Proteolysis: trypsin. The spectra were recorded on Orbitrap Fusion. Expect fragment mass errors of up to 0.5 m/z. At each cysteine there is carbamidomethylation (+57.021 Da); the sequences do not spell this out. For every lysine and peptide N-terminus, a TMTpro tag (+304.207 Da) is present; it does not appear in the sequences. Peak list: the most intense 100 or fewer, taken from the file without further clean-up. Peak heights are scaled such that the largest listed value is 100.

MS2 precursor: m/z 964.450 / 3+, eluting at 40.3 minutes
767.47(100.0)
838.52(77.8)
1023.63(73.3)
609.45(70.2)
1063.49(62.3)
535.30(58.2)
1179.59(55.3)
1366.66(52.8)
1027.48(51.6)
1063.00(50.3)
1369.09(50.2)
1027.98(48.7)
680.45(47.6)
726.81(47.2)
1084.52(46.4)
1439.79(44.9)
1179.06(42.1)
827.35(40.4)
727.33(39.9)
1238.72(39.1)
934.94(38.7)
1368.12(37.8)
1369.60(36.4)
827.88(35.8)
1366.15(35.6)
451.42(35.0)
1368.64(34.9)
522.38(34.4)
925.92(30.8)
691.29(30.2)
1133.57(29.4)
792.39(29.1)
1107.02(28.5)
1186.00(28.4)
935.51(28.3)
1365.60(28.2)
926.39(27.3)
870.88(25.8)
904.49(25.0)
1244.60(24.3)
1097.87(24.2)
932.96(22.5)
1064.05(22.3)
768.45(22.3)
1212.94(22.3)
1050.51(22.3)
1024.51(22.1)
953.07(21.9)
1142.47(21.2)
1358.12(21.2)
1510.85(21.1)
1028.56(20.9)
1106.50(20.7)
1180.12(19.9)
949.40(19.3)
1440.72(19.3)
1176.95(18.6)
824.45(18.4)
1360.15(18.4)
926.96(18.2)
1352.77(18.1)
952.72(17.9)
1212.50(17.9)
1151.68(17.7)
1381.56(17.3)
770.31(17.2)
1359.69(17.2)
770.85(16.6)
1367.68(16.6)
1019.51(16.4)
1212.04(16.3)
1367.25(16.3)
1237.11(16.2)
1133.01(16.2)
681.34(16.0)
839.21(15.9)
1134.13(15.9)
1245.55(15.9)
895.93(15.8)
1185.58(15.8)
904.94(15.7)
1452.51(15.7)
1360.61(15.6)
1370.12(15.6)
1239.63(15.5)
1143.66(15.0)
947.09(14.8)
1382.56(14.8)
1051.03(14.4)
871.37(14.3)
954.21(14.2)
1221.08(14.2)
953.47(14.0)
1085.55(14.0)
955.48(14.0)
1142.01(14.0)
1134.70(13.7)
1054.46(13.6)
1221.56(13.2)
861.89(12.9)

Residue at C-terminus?
That is lysine (K).

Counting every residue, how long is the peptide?
Length: 22 residues.

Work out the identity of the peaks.
451.42 y1; 522.38 y2; 609.45 y3; 680.45 y4; 767.47 y5; 838.52 y6; 1023.63 y8; 1151.68 y9; 1238.72 y10; 1352.77 y11; 1439.79 y12; 1510.85 y13; 824.45 y14++; 904.49 y15++; 1050.51 y17++; 1179.06 y20++; 535.30 b2; 792.39 b5; 955.48 b6; 1084.52 b7; 1244.60 b8; 1381.56 b9; 691.29 b9++; 726.81 b10++; 770.31 b11++; 827.35 b12++; 870.88 b13++; 934.94 b14++; 1027.48 b16++; 1063.00 b17++; 1142.47 b19++; 1185.58 b20++; 1221.08 b21++; 681.34 y4 M+1; 768.45 y5 M+1; 1024.51 y8 M+1; 1085.55 b7 M+1; 1239.63 y10 M+1; 1245.55 b8 M+1; 1382.56 b9 M+1; 1440.72 y12 M+1

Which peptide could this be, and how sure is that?
DDAGEYECHASNSQGQASASAK
Assignment confidence: high, 99%

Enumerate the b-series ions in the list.
b2, b5, b6, b7, b8, b9, b10, b11, b12, b13, b14, b16, b17, b19, b20 and b21.

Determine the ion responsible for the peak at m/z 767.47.
The identity of the m/z 767.47 peak is y5: the last 5 residues (SASAK), charge 1+.

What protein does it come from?
Insulin-like growth factor-binding protein 7 (IGFBP7, F6QI33), residues 314 to 335; the same sequence is also encoded elsewhere (other genes: 1).

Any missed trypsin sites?
Missed cleavages: none.